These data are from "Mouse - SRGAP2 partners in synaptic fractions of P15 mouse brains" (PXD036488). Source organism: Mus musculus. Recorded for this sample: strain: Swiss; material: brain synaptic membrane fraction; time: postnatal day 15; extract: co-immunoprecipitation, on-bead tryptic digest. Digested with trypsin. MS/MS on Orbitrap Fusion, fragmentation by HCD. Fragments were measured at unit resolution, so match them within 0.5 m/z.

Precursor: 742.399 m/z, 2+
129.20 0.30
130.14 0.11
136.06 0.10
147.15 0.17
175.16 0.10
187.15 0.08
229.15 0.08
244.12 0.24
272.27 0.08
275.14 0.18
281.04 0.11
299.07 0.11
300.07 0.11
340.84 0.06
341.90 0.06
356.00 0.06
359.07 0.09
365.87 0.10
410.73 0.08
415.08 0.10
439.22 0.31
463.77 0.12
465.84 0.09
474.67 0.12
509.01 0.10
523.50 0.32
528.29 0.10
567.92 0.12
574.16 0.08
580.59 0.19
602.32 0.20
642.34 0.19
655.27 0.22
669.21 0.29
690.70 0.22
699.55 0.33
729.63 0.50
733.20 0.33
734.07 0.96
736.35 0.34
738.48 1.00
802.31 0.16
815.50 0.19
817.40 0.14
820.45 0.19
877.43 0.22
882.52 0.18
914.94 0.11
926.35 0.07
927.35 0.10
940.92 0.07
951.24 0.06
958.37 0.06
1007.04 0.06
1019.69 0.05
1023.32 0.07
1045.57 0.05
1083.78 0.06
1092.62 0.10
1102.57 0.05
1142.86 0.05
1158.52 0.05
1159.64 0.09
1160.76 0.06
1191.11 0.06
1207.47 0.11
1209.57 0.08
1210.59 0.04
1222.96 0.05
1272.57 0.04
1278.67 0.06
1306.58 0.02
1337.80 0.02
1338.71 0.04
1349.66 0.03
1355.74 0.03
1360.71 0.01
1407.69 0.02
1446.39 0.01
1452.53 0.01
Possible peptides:
  [-17.0265]-QVLDYVKEGGHKK - 0.99
Theoretical neutral mass: 1482.7831 Da; Explained intensity: 24%; Bonds covered: 6 of 12; From protein: FERM, ARHGEF and pleckstrin domain-containing protein 1 (Farp1, F8VPU2)
Identified fragments: 147.15 y1 | 275.14 y2 | 655.27 y6 | 882.52 y8 | 1045.57 y9 | 523.50 y9++ | 439.22 b4 | 602.32 b5 | 958.37 b8 | 1209.57 b11 | 1337.80 b12 | 129.20 y1-H2O | 1355.74 y12-NH3 | 574.16 a5 | 733.20 parent-H2O++ | 136.06 immonium Y | 1210.59 b11 isotope